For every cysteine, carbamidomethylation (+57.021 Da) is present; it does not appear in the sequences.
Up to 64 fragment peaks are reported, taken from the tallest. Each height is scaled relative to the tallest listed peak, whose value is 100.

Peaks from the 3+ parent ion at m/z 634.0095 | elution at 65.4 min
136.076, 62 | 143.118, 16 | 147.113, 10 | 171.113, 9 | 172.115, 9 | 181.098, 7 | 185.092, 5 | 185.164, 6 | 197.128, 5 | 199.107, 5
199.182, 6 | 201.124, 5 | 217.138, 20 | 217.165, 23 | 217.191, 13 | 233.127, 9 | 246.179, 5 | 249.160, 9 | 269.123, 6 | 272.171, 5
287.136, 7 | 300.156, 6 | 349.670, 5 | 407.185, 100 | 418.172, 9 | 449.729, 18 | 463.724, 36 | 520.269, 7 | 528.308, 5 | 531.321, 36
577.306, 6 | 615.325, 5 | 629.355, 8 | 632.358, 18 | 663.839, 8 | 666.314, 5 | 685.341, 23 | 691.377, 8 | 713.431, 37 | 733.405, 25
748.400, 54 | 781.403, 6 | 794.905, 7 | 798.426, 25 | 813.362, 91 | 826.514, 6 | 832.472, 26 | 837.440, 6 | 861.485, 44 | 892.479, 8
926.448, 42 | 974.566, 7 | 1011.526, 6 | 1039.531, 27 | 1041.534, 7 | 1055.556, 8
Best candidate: FGRHEADILLGTQMIAK
Confidence in the match: 90%
Formula: C84H138N24O24S
Calculated monoisotopic mass: 1899.0037 Da
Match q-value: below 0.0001
Protein's organism: Streptococcus mutans
Observed mass: 1899.007 Da
Assigned peaks:
136.076, 62 "?" | 143.118, 16 "LG-CO internal" | 147.113, 10 "y1" | 171.113, 9 "LG internal" | 172.115, 9 "?" | 181.098, 7 "?" | 185.092, 5 "?" | 185.164, 6 "?" | 197.128, 5 "?" | 199.107, 5 "?"
199.182, 6 "?" | 201.124, 5 "y2-NH3" | 217.138, 20 "?" | 217.165, 23 "?" | 217.191, 13 "?" | 233.127, 9 "?" | 246.179, 5 "?" | 249.160, 9 "?" | 269.123, 6 "GTQ-H2O internal" | 272.171, 5 "?"
287.136, 7 "GTQ internal" | 300.156, 6 "ADI internal" | 349.670, 5 "b6²⁺" | 407.185, 100 "b7²⁺" | 418.172, 9 "GTQM internal" | 449.729, 18 "?" | 463.724, 36 "b8²⁺" | 520.269, 7 "b9²⁺" | 528.308, 5 "?" | 531.321, 36 "?"
577.306, 6 "?" | 615.325, 5 "?" | 629.355, 8 "?" | 632.358, 18 "?" | 663.839, 8 "?" | 666.314, 5 "?" | 685.341, 23 "?" | 691.377, 8 "y6" | 713.431, 37 "?" | 733.405, 25 "?"
748.400, 54 "y7" | 781.403, 6 "?" | 794.905, 7 "?" | 798.426, 25 "?" | 813.362, 91 "b7" | 826.514, 6 "?" | 832.472, 26 "?" | 837.440, 6 "?" | 861.485, 44 "y8" | 892.479, 8 "?"
926.448, 42 "b8" | 974.566, 7 "y9" | 1011.526, 6 "?" | 1039.531, 27 "b9" | 1041.534, 7 "?" | 1055.556, 8 "?"

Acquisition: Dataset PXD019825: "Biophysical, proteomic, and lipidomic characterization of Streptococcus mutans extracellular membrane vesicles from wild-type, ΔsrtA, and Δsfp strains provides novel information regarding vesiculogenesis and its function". Source species: Streptococcus mutans serotype C. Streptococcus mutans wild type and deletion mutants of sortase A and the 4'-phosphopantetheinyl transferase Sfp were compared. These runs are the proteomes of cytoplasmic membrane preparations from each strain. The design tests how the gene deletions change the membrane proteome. Experimental condition: material: cytoplasmic membrane; medium: Terleckyj defined medium; genotype: srtA deletion. The digestion used trypsin. The experiment used Q Exactive HF as its mass spectrometer.